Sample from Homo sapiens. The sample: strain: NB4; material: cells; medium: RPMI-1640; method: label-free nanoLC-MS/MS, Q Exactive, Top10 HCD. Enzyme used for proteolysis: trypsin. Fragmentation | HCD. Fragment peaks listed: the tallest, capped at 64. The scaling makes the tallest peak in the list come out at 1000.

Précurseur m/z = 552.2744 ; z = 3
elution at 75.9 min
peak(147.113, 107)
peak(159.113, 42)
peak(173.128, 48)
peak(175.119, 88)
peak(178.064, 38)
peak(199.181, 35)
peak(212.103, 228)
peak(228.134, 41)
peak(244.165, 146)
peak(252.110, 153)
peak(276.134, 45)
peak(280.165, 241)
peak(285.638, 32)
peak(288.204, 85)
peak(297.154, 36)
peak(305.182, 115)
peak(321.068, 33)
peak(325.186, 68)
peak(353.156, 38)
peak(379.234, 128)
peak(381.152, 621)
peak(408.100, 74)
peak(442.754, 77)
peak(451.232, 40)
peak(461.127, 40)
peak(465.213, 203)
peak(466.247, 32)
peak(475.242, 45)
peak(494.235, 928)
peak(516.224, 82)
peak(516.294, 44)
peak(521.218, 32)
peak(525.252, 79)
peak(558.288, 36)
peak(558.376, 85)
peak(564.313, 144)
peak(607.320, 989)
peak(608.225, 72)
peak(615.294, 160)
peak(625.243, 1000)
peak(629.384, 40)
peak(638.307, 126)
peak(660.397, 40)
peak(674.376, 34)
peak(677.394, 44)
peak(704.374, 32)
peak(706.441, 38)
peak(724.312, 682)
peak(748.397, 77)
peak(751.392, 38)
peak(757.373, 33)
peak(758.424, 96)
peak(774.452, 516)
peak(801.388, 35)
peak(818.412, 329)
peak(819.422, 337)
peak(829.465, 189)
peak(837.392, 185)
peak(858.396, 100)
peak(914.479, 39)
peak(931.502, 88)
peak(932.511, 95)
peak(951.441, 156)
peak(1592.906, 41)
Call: [Carbamyl]-AHEILPNLVC[Carbamidomethyl]C[Carbamidomethyl]SAK
ID confidence: confident, 99%
Alternatives: none
Elemental formula: C69H115N21O22S2
Cleavages seen: 11 of 13
Protein: T-complex protein 1 subunit theta (CCT8, P50990)
Precursor neutral mass: 1653.801 Da
Labelled peaks: 147.11 = y(1), 305.18 = y(3), 465.21 = y(4), 625.24 = y(5), 724.31 = y(6), 837.39 = y(7), 951.44 = y(8), 252.11 = b(2), 381.15 = b(3), 494.24 = b(4), 607.32 = b(5), 704.37 = b(6), 818.41 = b(7), 931.50 = b(8), 801.39 = b(7)-NH3, 914.48 = b(8)-NH3, 353.16 = a(3), 212.10 = internal PN, 228.13 = internal NL, 321.07 = internal C[Carbamidomethyl]C[Carbamidomethyl], 325.19 = internal LPN, 408.10 = internal C[Carbamidomethyl]C[Carbamidomethyl]S, 819.42 = b(7) iso1, 932.51 = b(8) iso1